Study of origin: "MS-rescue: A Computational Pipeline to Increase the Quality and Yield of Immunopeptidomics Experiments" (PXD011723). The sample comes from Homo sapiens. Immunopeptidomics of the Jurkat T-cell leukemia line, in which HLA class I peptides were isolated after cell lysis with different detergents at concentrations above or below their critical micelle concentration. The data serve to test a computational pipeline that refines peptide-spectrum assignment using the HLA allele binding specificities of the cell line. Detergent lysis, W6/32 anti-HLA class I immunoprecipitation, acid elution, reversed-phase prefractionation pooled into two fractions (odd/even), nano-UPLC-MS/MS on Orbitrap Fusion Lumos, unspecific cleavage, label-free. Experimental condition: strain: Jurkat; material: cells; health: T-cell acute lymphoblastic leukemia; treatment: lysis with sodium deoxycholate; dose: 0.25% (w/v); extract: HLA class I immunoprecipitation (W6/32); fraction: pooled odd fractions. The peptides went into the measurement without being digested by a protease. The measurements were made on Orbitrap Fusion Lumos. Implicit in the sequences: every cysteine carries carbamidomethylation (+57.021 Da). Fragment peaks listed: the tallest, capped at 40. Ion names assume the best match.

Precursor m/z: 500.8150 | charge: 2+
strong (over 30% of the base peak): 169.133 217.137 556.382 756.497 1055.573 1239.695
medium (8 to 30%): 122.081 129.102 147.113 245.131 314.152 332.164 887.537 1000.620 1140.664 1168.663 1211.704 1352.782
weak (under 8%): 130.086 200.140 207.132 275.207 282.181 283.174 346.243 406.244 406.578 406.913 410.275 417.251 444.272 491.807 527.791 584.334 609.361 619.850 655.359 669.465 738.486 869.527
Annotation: 147.113 y1 +K, 275.207 y2 +K, 346.243 y3 +A, 556.382 y5 +PI, 669.465 y6 +L, 756.497 y7 +S, 887.537 y8 +M, 444.272 y8²⁺, 245.131 b2 +LM, 332.164 b3 +S, 129.102 y1-H2O, 130.086 y1-NH3, 738.486 y7-H2O, 869.527 y8-H2O, 314.152 b3-H2O, 217.137 a2, 491.807 precursor-H2O²⁺, 1000.620 precursor, 200.140 internal-AK, 282.181 internal-PIA, 410.275 internal-PIAK
Candidates, best first:
* LMSLPIAKK	very high
Modified residues: none
Elemental formula: C46H85N11O11S
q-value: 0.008
Organism: Homo sapiens
Residues whose order the peaks leave open: P5-I6